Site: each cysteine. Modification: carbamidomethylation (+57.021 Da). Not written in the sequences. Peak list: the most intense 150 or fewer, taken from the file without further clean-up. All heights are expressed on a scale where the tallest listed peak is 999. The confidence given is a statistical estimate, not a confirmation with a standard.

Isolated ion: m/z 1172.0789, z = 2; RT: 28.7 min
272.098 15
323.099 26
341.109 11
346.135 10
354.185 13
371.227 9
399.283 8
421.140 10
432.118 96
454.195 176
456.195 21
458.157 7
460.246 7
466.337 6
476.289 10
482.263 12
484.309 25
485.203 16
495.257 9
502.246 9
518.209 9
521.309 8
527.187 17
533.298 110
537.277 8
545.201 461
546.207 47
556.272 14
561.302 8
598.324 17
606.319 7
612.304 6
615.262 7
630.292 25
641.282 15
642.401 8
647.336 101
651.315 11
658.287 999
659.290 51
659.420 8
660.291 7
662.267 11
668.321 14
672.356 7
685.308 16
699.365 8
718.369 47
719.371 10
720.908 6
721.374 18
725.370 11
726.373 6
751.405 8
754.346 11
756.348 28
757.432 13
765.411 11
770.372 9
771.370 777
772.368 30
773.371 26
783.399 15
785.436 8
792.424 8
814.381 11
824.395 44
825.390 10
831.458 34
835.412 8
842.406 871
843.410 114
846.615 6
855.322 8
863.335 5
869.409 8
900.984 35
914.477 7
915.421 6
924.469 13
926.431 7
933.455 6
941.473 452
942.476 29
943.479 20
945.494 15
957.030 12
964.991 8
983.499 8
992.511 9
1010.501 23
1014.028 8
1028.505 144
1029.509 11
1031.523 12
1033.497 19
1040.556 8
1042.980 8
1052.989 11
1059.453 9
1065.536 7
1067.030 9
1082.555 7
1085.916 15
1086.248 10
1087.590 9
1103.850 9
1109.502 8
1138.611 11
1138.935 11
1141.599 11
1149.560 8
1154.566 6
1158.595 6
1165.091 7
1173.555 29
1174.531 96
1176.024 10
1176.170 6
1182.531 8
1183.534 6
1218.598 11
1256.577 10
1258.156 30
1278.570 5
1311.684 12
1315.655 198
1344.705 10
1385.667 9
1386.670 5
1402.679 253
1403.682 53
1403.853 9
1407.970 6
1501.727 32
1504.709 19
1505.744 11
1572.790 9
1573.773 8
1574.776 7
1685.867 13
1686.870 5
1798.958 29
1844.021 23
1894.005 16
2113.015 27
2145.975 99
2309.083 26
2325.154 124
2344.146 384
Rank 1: [Formyl]-ENCLILAVSPANSDLANSDALK
Assignment confidence: 90%
Modifications: formylation on the N-terminus; Molecular formula: C98H163N27O37S; Precursor mass error: +0.4 ppm; Intensity explained: 71%; Bonds covered: 12 of 21; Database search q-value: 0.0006; Taxon: Mus musculus; Stretches of unproven order: E1-C3, A11-D14, S18-K22
Interpreted peaks: b5 at 658.287, b7 at 842.406, b6 at 771.370, b4 at 545.201, b8 at 941.473, y14 at 1402.679, y13 at 1315.655, b9 at 1028.505, b7 iso1 at 843.410, y5 at 533.298, y6 at 647.336, b3 at 432.118, y14 iso1 at 1403.682, b5 iso1 at 659.290, b4 iso1 at 546.207, y7 at 718.369, b7-H2O at 824.395, y8 at 831.458, b6 iso1 at 772.368, b8 iso1 at 942.476, y18 at 1798.958, b6 iso2 at 773.371, a5 at 630.292, b9-H2O at 1010.501, b8 iso2 at 943.479, b4-H2O at 527.187, y19-H2O at 1894.005, y17 at 1685.867, y12 at 1218.598, b6-NH3 at 754.346, b9 iso1 at 1029.509, y7 iso1 at 719.371, y14-NH3 at 1385.667, internal-LAVS at 371.227, y16 at 1572.790, b5 iso2 at 660.291, y14-NH3 iso1 at 1386.670, y17 iso1 at 1686.870

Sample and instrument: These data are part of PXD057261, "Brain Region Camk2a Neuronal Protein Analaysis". The specimen is from Mus musculus. Conditions of this sample: extract: BONCAT-labelled protein enrichment (DBCO beads). Peptides were generated by digestion with trypsin. The mass spectrometer used for acquisition was timsTOF Pro.